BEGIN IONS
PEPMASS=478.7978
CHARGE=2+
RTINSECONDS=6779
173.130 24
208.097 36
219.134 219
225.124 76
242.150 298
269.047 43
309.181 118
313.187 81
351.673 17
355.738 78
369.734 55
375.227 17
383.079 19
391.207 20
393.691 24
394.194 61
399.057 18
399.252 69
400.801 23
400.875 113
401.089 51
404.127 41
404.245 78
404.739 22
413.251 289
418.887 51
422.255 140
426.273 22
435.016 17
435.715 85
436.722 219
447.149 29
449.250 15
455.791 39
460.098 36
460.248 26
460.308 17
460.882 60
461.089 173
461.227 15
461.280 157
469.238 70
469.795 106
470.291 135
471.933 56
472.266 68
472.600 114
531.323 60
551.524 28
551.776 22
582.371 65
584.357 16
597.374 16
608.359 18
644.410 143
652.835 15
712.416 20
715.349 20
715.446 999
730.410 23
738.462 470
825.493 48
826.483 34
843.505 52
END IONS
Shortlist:
1. IQALRGVSL | firm
Precursor error: -0.4 ppm | Cleavages seen: 7 of 8 | Taxon: Homo sapiens | Stretches of unproven order: G6-V7
Assignments:
y7: 715.446
b7: 738.462
b2: 242.150
b8^2+: 413.251
y2: 219.134
y6: 644.410
y8^2+: 422.255
p-18^2+: 469.795
b3: 313.187
b8-18^2+: 404.245
b2-17: 225.124
b5: 582.371
y5: 531.323
b7^2+: 369.734
y8: 843.505
b8: 825.493
y8-17: 826.483
b8-17^2+: 404.739
b4: 426.273
y4: 375.227

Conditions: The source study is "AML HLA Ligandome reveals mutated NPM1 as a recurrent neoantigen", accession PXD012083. The sample under study is from Homo sapiens. Conditions of this sample: material: peripheral blood mononuclear cells; clinical group: acute myeloid leukemia; extract: HLA-bound peptides (immunoprecipitation). The peptides under study were measured in the absence of a protease digestion step. Fragmentation used: CID.